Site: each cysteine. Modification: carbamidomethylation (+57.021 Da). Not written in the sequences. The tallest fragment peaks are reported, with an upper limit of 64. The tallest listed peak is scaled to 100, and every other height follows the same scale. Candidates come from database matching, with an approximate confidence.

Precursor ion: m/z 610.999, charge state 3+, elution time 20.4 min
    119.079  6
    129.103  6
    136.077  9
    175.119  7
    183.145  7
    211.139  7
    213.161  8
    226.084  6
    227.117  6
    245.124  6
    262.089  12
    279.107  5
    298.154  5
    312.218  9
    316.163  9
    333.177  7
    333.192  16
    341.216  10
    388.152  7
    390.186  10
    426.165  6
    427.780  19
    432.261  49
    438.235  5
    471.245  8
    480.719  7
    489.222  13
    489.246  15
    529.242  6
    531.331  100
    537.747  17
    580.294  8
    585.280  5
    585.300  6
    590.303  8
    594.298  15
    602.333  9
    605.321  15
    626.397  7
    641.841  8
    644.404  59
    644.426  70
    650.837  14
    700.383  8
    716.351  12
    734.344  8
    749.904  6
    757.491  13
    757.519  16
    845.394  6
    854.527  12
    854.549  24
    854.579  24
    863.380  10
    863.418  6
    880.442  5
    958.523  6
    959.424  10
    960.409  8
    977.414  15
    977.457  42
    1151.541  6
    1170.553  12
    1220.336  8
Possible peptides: {"TCKVTGSENPLLVVASR": "confident, 99%"}
Mods: only the fixed ones
Calculated mass: 1829.9669 Da
Intensity explained: 60%
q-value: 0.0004
Stretches of unproven order: T1-C2, G6-S7, A15-S16
Ions assigned: 175.119 is y1 | 213.161 is int LV | 245.124 is b4++ | 262.089 is b2 | 316.163 is y3-NH3 | 333.192 is y3 | 390.186 is b3 | 427.780 is y8++ | 432.261 is y4 | 471.245 is b4-H2O | 489.222 is b9++ | 489.246 is b4 | 529.242 is b10-NH3++ | 531.331 is y5 | 537.747 is b10++ | 585.280 is b11-H2O++ | 590.303 is b5 | 594.298 is b11++ | 605.321 is p-NH3+++ | 626.397 is y6-H2O | 644.404 is y6 | 650.837 is b12++ | 716.351 is b7-H2O | 734.344 is b7 | 749.904 is b14++ | 757.491 is y7 | 845.394 is b8-H2O | 854.549 is y8 | 863.380 is b8 | 959.424 is b9-H2O | 960.409 is b9-NH3 | 1170.553 is b11-NH3

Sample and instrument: Source organism: Rattus rattus. Megalin was purified from rat tissue and analysed by mass spectrometry to identify co-purified proteins that may be endogenous ligands. The study consists of a single run of the purified megalin preparation. Purified rat megalin preparation analysed by LC-MS/MS on a TripleTOF 5600. Conditions of this sample: extract: purified megalin with co-purified proteins. Enzyme used for proteolysis: trypsin. Instrument used: TripleTOF 5600.